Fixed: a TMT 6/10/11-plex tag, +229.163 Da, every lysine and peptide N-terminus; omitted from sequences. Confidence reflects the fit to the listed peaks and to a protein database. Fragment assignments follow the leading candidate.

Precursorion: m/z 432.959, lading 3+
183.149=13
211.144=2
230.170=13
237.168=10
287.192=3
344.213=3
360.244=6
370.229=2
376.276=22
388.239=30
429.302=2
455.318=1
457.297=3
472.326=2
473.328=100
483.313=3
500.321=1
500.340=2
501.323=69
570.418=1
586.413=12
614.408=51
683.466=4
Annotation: 376.276 is y1+ +K, 473.328 is y2+ +P, 237.168 is y2++, 586.413 is y3+ +L, 683.466 is y4+ +P, 455.318 is y6++ +II, 287.192 is b1+ +G, 388.239 is b2+ +T, 501.323 is b3+ +I, 614.408 is b4+ +I, 370.229 is b2-H2O+, 483.313 is b3-H2O+, 360.244 is a2+, 183.149 is int(IP-CO), 211.144 is int(IP), 230.170 is intact tag
Possible sequences:
* GTIIPLPK (confidence 99%)
Formula: C56[13C]8H111N11[15N]2O14; Calculated mass: 1295.8583 Da; Matched intensity: 96%; Bonds covered: 7 of 7; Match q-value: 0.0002

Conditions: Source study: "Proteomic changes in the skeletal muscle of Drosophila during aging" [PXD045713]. The sample under study is from Drosophila melanogaster. Sample details: run type: fraction series; strain: w1118; material: thorax (skeletal muscle), male; mixed conditions: age 1 week and 8 weeks; fraction: 11. Digest: trypsin. Spectra were recorded on Orbitrap Fusion using HCD fragmentation.